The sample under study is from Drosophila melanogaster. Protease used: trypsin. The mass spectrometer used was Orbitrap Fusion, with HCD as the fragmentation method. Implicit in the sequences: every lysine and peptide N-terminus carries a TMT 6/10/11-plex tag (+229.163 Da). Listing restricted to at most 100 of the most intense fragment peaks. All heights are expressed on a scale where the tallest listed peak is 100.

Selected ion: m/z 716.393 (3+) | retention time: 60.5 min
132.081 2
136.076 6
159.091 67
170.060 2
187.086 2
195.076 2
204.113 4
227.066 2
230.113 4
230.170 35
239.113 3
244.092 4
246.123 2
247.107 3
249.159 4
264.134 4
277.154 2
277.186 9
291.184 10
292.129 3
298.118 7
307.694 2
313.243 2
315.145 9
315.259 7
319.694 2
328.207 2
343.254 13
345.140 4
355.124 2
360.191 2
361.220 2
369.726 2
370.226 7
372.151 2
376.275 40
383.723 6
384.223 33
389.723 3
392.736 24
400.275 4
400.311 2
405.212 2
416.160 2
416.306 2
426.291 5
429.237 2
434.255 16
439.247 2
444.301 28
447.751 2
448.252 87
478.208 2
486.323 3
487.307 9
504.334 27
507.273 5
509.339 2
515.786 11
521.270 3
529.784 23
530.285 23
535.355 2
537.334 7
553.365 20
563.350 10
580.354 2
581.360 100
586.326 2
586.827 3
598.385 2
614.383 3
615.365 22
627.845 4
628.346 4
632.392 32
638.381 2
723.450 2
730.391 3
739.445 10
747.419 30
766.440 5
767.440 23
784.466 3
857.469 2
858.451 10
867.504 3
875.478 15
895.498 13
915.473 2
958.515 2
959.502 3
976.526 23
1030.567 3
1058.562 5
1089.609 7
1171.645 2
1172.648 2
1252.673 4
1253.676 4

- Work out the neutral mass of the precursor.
  The m/z less the proton mass (1.00728), all multiplied by 3, is 2146.157 Da.

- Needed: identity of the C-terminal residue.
  Lysine (K)

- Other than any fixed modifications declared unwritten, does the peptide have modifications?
  No, none.

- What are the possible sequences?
  ITHWQYLTQDQQK
Probability: 0.99

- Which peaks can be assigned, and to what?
  b3: 581.360
b5^2+: 448.252
W immonium: 159.091
y1: 376.275
intact tag: 230.170
b4^2+: 384.223
y3: 632.392
y4: 747.419
b2: 444.301
y2: 504.334
y6: 976.526
b6^2+ isotope: 530.285
b6^2+: 529.784
b4: 767.440
y3-NH3: 615.365
a3: 553.365
y5: 875.478
b5: 895.498
b1: 343.254
a4: 739.445
b3^2+: 291.184
y5-NH3: 858.451
b3-H2O: 563.350
y2-NH3: 487.307
int(WQ): 315.145
a1: 315.259
y7: 1089.609
Y immonium: 136.076
b6: 1058.562
b2-H2O: 426.291
y8 isotope: 1253.676
int(TQ): 230.113
int(QY-CO): 264.134
b8-H2O^2+ isotope: 628.346
y8: 1252.673
int(YL-CO): 249.159
int(QD): 244.092
b8-H2O^2+: 627.845
int(TQD): 345.140
y3-H2O: 614.383
b7^2+ isotope: 586.827
y4-NH3: 730.391
a6: 1030.567
int(QY): 292.129
y2-H2O: 486.323
b6-NH3^2+: 521.270
y6-NH3: 959.502
a5: 867.504
int(TH): 239.113
b7^2+: 586.326
y5-H2O: 857.469
y5-H2O^2+: 429.237
y6-H2O: 958.515
int(WQY): 478.208
int(YL): 277.154
b5-H2O^2+: 439.247
b7 isotope: 1172.648
a2: 416.306
int(QDQ): 372.151
b7: 1171.645
int(QYL): 405.212

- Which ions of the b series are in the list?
  b1, b2, b3, b4, b5, b6 and b7.

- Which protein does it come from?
  Dynamin-like GTPase OPA1, mitochondrial (Opa1, A1Z9N0), residues 787 to 799 (other genes whose proteins hold it: 1).